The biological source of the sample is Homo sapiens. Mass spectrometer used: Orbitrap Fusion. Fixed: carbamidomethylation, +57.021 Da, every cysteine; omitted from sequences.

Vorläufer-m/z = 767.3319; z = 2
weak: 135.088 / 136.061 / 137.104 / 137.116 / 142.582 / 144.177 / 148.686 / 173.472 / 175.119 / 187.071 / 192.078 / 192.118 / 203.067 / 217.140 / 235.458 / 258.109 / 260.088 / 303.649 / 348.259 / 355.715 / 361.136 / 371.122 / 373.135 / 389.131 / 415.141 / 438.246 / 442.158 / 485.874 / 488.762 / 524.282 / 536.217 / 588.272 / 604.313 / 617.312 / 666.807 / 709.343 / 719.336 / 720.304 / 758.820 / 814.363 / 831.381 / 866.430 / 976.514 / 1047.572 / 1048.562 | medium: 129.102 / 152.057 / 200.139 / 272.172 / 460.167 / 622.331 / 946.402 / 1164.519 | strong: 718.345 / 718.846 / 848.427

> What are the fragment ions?
y1 = 175.119 | int. GE = 187.071 | int. AK = 200.139 | b2 = 203.067 | int. GEA = 258.109 | b3 = 260.088 | y2 = 272.172 | a4 = 361.136 | b4-H2O = 371.122 | int. DGEA = 373.135 | b4 = 389.131 | y4-H3PO4 = 438.246 | b5-H2O = 442.158 | b5 = 460.167 | y9-H3PO4 2+ = 488.762 | y10-H3PO4 2+ = 524.282 | y4 = 536.217 | y12-H3PO4 2+ = 617.312 | y6-H3PO4 = 622.331 | prec-H3PO4 2+ = 718.345 | prec-H3PO4 2+ iso1 = 718.846 | prec-H3PO4 2+ iso2 = 719.336 | y6 = 720.304 | prec-NH3 2+ = 758.820 | b8 = 814.363 | y8-H3PO4 = 848.427 | y8 = 946.402 | y9-H3PO4 = 976.514 | b12-H3PO4 = 1164.519

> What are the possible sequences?
#1 SDGEAKPEPSPS[Phospho]PR	confident, 98%

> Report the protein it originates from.
DNA (cytosine-5)-methyltransferase 1 (DNMT1, P26358), residues 143 to 156.

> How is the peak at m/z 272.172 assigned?
m/z 272.172 is due to y2, that is, the last 2 residues (PR), charge 1+.